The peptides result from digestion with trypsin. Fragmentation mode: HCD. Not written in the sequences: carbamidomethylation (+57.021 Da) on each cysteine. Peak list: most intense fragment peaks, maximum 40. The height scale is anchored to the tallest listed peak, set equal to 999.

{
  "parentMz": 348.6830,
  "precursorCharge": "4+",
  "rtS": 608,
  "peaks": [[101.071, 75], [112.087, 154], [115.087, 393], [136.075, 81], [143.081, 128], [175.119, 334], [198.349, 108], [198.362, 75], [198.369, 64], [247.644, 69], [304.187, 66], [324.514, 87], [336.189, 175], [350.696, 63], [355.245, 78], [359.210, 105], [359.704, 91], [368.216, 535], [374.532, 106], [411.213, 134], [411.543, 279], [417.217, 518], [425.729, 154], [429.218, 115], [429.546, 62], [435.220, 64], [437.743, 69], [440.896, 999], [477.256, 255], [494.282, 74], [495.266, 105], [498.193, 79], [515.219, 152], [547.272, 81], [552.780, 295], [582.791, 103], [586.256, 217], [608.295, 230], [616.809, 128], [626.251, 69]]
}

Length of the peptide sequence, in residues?
It contains 11 residues.

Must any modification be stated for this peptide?
The answer is no.

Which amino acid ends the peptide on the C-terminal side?
Arginine, R.

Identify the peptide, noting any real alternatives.
AAQDRDQIYRR (confidence 0.99)

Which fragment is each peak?
440.896: y10+++; 368.216: y5++; 417.217: y9+++; 115.087: a2; 175.119: y1; 552.780: y8-NH3++; 477.256: y3-NH3; 336.189: y7+++; 425.729: y6++; 112.087: Imm-R-NH3; 515.219: internal QDRD; 616.809: y9-NH3++; 143.081: b2; 374.532: y8+++; 495.266: y7-NH3++; 359.704: y5-NH3++; 136.075: Imm-Y; 101.071: Imm-Q; 494.282: y3; 247.644: y3++; 304.187: y4++

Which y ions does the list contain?
y1, y3, y4, y5, y6, y7, y8, y9 and y10.